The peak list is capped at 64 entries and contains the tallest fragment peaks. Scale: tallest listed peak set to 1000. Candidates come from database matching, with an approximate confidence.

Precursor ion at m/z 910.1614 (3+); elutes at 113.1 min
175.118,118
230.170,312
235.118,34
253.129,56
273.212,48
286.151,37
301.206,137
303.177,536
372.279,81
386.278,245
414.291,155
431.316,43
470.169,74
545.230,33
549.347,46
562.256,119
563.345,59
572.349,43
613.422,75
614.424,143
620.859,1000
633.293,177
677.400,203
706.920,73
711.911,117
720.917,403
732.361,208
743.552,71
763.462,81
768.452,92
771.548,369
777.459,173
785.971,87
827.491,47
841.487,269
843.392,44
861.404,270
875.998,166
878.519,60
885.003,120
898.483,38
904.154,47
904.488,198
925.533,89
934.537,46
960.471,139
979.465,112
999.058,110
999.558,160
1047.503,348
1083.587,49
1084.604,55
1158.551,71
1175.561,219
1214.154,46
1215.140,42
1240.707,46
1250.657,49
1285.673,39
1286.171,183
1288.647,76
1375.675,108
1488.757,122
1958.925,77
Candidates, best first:
1. [TMT6plex]-ALK[TMT6plex]PPC[Carbamidomethyl]DLSLQSVEVAGSDGAR (confidence 0.99)
Modified residues: a TMT 6/10/11-plex tag on the N-terminus, a TMT 6/10/11-plex tag on K3 and carbamidomethylation on C6
Calculated monoisotopic mass: 2727.4631 Da
Mass error: -0.3 ppm
Bonds covered: 16 of 21
Protein's organism: Felis catus
Precursor neutral mass: 2727.462 Da
Labelled peaks:
175.118,118 y(1)
230.170,312 tag ion
235.118,34 unassigned
253.129,56 unassigned
273.212,48 a(1)
286.151,37 y(3)-NH3
301.206,137 b(1)
303.177,536 y(3)
372.279,81 unassigned
386.278,245 b(3)^2
414.291,155 b(2)
431.316,43 unassigned
470.169,74 int PPC[Carbamidomethyl]D
545.230,33 y(6)-NH3
549.347,46 unassigned
562.256,119 y(6)
563.345,59 b(6)^2
572.349,43 unassigned
613.422,75 unassigned
614.424,143 unassigned
620.859,1000 b(7)^2
633.293,177 y(7)
677.400,203 b(8)^2
706.920,73 unassigned
711.911,117 b(9)-H2O^2
720.917,403 b(9)^2
732.361,208 y(8)
743.552,71 a(3)
763.462,81 unassigned
768.452,92 b(10)-H2O^2
771.548,369 b(3)
777.459,173 b(10)^2
785.971,87 unassigned
827.491,47 unassigned
841.487,269 b(11)^2
843.392,44 y(9)-H2O
861.404,270 y(9)
875.998,166 b(12)-H2O^2
878.519,60 unassigned
885.003,120 b(12)^2
898.483,38 unassigned
904.154,47 prec-H2O^3
904.488,198 prec-NH3^3
925.533,89 b(13)-H2O^2
934.537,46 b(13)^2
960.471,139 y(10)
979.465,112 y(19)^2
999.058,110 b(14)^2
999.558,160 b(14)^2 M+1
1047.503,348 y(11)
1083.587,49 unassigned
1084.604,55 unassigned
1158.551,71 unassigned
1175.561,219 y(12)
1214.154,46 unassigned
1215.140,42 unassigned
1240.707,46 b(7)
1250.657,49 unassigned
1285.673,39 unassigned
1286.171,183 unassigned
1288.647,76 y(13)
1375.675,108 y(14)
1488.757,122 y(15)
1958.925,77 unassigned

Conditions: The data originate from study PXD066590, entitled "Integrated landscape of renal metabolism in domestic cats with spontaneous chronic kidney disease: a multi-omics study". Source organism: Felis catus. Recorded for this sample: material: kidney cortex. Proteins were cut into peptides with trypsin. The spectra were recorded on Orbitrap Fusion Lumos.